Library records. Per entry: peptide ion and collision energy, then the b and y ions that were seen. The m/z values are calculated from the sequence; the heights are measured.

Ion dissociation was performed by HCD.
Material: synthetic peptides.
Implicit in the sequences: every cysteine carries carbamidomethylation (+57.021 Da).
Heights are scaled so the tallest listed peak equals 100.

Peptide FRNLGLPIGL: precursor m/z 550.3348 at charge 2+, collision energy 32
132.102	10	y1
189.123	22	y2
294.666	1	b5++
302.207	3	y3
304.177	1	b2
351.208	2	b6++
399.260	29	y4
399.735	18	b7++
418.220	1	b3
484.787	1	b9++
512.344	1	y5
531.304	2	b4
588.325	12	b5
701.409	100	b6
798.462	4	b7
911.546	26	b8
968.568	11	b9

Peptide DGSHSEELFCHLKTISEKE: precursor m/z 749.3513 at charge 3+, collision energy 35
148.060	38	y1
173.056	12	b2
260.088	4	b3
276.155	100	y2
397.147	38	b4
405.198	11	y3
484.179	31	b5
492.230	29	y4
542.803	6	y9++
605.314	14	y5
613.221	22	b6
622.819	8	y10++
650.257	27	b11++
696.353	4	y11++
706.362	19	y6
706.799	10	b12++
742.264	46	b7
752.895	5	y12++
770.846	10	b13++
817.416	8	y13++
821.370	11	b14++
834.457	25	y7
855.348	42	b8
877.912	5	b15++
881.938	4	y14++
921.428	7	b16++
925.454	13	y15++
947.541	14	y8
985.949	8	b17++
1002.416	23	b9
1084.600	5	y9
1162.447	17	b10
1244.630	4	y10

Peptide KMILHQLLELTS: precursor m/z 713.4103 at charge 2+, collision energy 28
104.052	1	Imm-M
106.050	2	y1
207.098	35	y2
260.143	2	b2
320.182	7	y3
373.227	5	b3
376.218	6	b6++
432.760	15	b7++
449.224	3	y4
486.311	7	b4
489.302	23	b8++
553.823	100	b9++
562.308	2	y5
610.365	73	b10++
623.370	13	b5
660.889	49	b11++
675.392	1	y6
751.428	9	b6
803.451	2	y7
864.512	15	b7
940.510	5	y8
977.596	19	b8
1053.594	1	y9
1106.639	33	b9
1166.678	1	y10
1219.723	16	b10
1297.718	1	y11
1320.771	1	b11

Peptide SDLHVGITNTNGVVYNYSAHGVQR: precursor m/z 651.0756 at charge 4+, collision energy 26
175.119	1	y1
377.701	2	y7++
412.219	2	b8++
431.883	2	y11+++
453.209	3	b4
459.267	5	y4
469.241	2	b9++
516.255	11	y9++
519.764	7	b10++
552.278	6	b5
597.786	57	y10++
605.297	12	b12++
609.299	3	b6
647.320	100	y11++
667.363	6	y6
696.855	12	y12++
722.383	17	b7
725.365	40	y13++
754.395	10	y7
782.387	17	y14++
823.431	6	b8
832.911	7	y15++
917.459	6	y8
937.474	11	b9
1031.502	9	y9
1038.521	2	b10
1194.565	5	y10
1209.586	5	b12

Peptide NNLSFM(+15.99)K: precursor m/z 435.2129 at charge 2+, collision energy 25
147.113	12	y1
229.093	66	b2
294.148	17	y2
321.170	1	y5++
342.177	21	b3
378.191	5	y6++
429.209	1	b4
441.217	38	y3
528.249	100	y4
641.333	70	y5
755.376	14	y6

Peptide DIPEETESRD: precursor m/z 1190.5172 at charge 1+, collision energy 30
377.178	19	y3
607.268	16	y5
736.311	15	y6
962.406	14	y8
1057.480	10	b9
1075.490	100	y9

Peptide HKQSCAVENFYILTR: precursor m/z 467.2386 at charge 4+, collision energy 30
175.119	15	y1
195.129	1	y3++
241.130	1	b4++
251.671	2	y4++
266.161	2	b2
276.167	17	y2
333.203	1	y5++
356.663	5	b6++
389.251	72	y3
394.220	2	b3
406.198	12	b7++
470.719	13	b8++
481.252	1	b4
502.335	100	y4
527.740	43	b9++
601.275	19	b10++
665.398	33	y5
682.806	1	b11++
712.320	4	b6
811.388	5	b7
940.431	3	b8
1054.474	5	b9

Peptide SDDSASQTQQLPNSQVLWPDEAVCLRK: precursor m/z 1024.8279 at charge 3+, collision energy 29
147.113	1	y1
203.066	8	b2
303.214	4	y2
318.093	11	b3
405.125	7	b4
416.298	2	y3
438.242	4	y7++
476.162	11	b5
495.755	3	y8++
544.282	80	y9++
563.194	5	b6
576.329	12	y4
637.322	34	y10++
675.397	6	y5
691.253	6	b7
693.864	5	y11++
743.398	4	y12++
746.434	8	y6
792.301	7	b8
807.427	2	y13++
850.943	2	y14++
875.477	12	y7
920.359	4	b9
956.491	48	y16++
990.504	7	y8
1013.033	15	y17++
1048.418	6	b10
1077.062	6	y18++
1087.556	100	y9
1141.092	4	y19++
1161.502	15	b11
1191.615	12	y20++
1255.645	6	y21++
1273.636	29	y10
1299.161	10	y22++
1334.679	2	y23++
1372.598	2	b13
1386.720	17	y11
1485.788	4	y12
1613.847	1	y13
1911.974	4	y16

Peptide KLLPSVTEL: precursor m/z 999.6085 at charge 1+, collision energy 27
261.145	1	y2
355.270	6	b3
362.192	2	y3
452.323	1	b4
461.261	1	y4
539.355	5	b5
638.424	38	b6
645.345	100	y6
739.471	16	b7
758.429	25	y7
868.514	29	b8
871.513	4	y8

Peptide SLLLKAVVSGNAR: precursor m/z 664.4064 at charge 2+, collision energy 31
175.119	12	y1
201.123	33	b2
314.207	56	b3
360.199	10	y3
427.292	9	b4
451.264	11	y9++
504.252	20	y5
507.806	14	y10++
564.348	10	y11++
603.321	28	y6
626.424	11	b6
702.389	42	y7
725.492	8	b7
773.426	100	y8
901.521	57	y9
1014.605	30	y10

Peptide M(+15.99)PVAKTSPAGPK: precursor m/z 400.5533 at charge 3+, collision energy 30
147.113	21	y1
235.142	65	y5++
244.166	19	y2
301.187	36	y3
344.164	5	b3
372.224	33	y4
393.229	5	y8++
428.748	15	y9++
469.277	100	y5
478.282	20	y10++
526.809	37	y11++
556.309	28	y6
657.357	41	y7
785.452	7	y8
856.489	28	y9

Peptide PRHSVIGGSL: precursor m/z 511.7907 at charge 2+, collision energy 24
132.102	70	y1
219.134	36	y2
254.161	14	b2
276.155	6	y3
333.177	23	y4
345.706	13	b6++
374.217	16	b7++
402.727	27	b8++
446.243	100	b9++
478.252	7	b4
577.320	50	b5
690.405	72	b6
747.426	17	b7
769.420	15	y8
804.448	31	b8

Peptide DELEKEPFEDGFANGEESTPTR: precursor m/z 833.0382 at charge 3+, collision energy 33
175.119	100	y1
245.077	100	b2
276.167	15	y2
358.161	28	b3
373.219	72	y3
410.196	14	y7++
487.203	15	b4
561.299	65	y5
690.342	76	y6
744.341	40	b6
819.384	30	y7
876.406	72	y8
988.462	22	b8
990.449	68	y9
1061.486	46	y10
1117.505	18	b9
1289.553	22	b11